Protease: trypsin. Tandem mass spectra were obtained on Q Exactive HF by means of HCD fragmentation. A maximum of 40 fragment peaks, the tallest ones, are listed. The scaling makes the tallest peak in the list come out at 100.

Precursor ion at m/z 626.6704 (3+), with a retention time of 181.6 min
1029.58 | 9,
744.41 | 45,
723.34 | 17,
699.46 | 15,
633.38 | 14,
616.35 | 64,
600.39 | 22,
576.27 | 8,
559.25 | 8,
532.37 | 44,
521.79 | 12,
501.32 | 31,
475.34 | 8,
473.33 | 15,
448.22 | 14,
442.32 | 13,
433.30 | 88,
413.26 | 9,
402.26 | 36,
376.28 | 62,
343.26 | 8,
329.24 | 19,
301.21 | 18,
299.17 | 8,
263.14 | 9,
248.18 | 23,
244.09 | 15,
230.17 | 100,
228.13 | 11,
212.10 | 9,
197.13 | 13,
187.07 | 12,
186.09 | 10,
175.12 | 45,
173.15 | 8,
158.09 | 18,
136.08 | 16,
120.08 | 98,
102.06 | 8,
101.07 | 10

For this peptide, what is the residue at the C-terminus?
Arginine, R.

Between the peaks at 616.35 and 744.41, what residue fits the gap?
The observed gap, 128.06, agrees with the residue mass of glutamine (Q), 128.06.

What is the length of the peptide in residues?
A total of 15 residues.

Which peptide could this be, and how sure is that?
(+229.16)-ATVDQINALFQTGDR, probability 0.99

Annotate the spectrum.
101.07 [Q immonium], 120.08 [F immonium], 158.09 [y1-NH3], 175.12 [y1], 186.09 [internal-NA], 228.13 [internal-IN], 230.17 [whole tag], 244.09 [internal-DQ], 299.17 [internal-INA], 301.21 [b1], 402.26 [b2], 448.22 [y4], 473.33 [a3], 501.32 [b3], 559.25 [y5-NH3], 576.27 [y5], 616.35 [b4], 723.34 [y6], 744.41 [b5]

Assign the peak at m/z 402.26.
The peak at m/z 402.26 belongs to b2, i.e. the first 2 residues (AT), charge 1+.

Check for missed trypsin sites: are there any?
Zero.

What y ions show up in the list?
y1, y4, y5 and y6.